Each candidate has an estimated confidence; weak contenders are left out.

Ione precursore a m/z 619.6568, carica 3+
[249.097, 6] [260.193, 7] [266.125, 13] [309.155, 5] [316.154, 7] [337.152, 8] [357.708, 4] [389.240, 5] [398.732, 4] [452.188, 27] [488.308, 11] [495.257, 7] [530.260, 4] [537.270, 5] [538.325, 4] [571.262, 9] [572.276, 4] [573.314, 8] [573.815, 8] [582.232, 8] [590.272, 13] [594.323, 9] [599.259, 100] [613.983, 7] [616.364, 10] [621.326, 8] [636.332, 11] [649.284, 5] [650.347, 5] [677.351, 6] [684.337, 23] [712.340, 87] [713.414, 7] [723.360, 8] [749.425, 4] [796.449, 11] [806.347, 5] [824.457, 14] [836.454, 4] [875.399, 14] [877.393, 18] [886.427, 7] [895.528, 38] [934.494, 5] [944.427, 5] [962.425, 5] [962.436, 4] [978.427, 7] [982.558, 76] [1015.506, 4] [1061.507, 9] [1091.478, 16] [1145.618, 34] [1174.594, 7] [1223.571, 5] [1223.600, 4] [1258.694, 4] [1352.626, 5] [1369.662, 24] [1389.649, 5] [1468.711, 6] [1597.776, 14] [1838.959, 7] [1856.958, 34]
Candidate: HQADFIYSVT(-18.01)PQVELK
Probability correct: 90%
Other contenders: none close
PTMs: dehydration on T10 | Residues the ladder does not order: H1-Q2, A3-D4, L15-K16
Identified fragments:
249.097	b2-NH3+
260.193	y2+
266.125	b2+
309.155	int(T(-18.01)PQ)
389.240	y3+
398.732	y7++
452.188	b4+
488.308	y4+
571.262	a5+
573.314	y10++
573.815	y10++ iso1
582.232	b5-NH3+
599.259	b5+
613.983	precursor-NH3+++
616.364	y5+
712.340	b6+
713.414	y6+
796.449	y7+
875.399	b7+
895.528	y8+
944.427	b8-H2O+
962.436	b8+
982.558	y9+
1061.507	b9+
1145.618	y10+
1223.571	b11-H2O+
1258.694	y11+
1352.626	b12-NH3+
1369.662	b12+
1468.711	b13+
1597.776	b14+
1856.958	precursor+

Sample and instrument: The biological material was derived from Caulobacter vibrioides NA1000. The sample: strain: NA1000; material: whole cells. The sample was digested using trypsin. Instrument for these spectra: timsTOF Pro.